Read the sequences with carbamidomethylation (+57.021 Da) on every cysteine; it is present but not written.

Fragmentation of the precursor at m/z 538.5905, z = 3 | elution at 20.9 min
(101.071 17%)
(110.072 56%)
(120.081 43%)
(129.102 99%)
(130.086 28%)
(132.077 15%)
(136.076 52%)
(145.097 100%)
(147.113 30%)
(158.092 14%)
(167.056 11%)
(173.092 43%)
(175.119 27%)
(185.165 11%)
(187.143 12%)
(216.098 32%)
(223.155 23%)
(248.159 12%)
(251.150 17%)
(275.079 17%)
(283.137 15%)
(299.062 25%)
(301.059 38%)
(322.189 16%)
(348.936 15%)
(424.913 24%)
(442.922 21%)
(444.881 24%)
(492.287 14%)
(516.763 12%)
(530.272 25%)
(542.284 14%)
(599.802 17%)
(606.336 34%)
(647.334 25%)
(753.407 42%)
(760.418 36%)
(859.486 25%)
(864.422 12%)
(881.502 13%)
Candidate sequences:
1) TANEDSDKFNAVFR, confident
Precursor mass error: +0.9 ppm
Cleavages seen: 9 of 13
Neutral mass: 1612.750 Da
Residues the ladder does not order: T1-A2, N3-E4, S6-D7, A11-V12
Ion assignments: y1 (175.12) | y2 (322.19) | y4 (492.29) | y5 (606.34) | y6 (753.41) | y7 (881.50) | y9^2+ (542.28) | y10^2+ (599.80) | b2 (173.09) | y1-NH3 (158.09) | a2 (145.10) | immonium F (120.08)

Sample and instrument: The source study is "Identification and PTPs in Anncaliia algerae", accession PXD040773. Origin (species): Anncaliia algerae. Spores germinated 2 h at 20 °C; polar tubes sonicated and purified by centrifugation; proteins extracted (total SDS/DTT, SDS, or sequential SDS then DTT), trypsin digested; nano-LC C18, Q Exactive HF-X, data-dependent acquisition, Mascot search. Peptides were generated by digestion with trypsin. Note that fragmentation was by HCD.